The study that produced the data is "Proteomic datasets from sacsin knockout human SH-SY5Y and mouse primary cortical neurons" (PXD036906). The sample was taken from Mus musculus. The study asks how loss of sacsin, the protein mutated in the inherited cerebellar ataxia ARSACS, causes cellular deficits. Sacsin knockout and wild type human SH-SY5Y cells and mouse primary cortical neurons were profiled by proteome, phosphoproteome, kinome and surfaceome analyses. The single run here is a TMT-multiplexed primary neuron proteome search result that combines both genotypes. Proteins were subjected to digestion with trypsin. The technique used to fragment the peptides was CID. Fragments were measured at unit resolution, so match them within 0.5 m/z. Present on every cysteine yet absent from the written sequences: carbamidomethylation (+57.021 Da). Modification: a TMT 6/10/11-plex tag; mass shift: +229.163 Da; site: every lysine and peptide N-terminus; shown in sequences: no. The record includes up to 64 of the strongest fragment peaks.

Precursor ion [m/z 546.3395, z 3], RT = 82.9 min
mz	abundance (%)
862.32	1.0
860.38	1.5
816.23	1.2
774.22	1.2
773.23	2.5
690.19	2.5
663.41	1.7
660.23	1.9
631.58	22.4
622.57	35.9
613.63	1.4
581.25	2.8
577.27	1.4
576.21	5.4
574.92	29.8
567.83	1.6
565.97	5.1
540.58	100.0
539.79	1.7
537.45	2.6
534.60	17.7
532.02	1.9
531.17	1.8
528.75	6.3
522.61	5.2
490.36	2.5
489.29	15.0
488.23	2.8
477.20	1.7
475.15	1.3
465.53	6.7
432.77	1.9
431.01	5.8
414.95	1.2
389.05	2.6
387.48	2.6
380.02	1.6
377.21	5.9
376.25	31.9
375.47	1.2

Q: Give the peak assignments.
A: 376.25 y1; 576.21 y3; 690.19 y4; 389.05 y5++; 773.23 b5; 574.92 b9++; 631.58 b10++; 622.57 b10-H2O++; 489.29 y2 or y7++; 540.58 prec-H2O+++; 377.21 y1 iso1; 577.27 y3 iso1; 774.22 b5 iso1

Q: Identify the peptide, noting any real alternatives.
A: LAFVLSSNSLK, 99%

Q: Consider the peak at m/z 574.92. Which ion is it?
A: m/z 574.92 = b9++; the first 9 residues (LAFVLSSNS), charge 2+.

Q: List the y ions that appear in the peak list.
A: y1, y3, y4 and y5.

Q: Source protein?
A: Kelch-like protein 9 (Klhl9, Q6ZPT1), residues 198 to 208 (shared; other genes: 1).

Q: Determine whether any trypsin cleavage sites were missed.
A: Count: 0.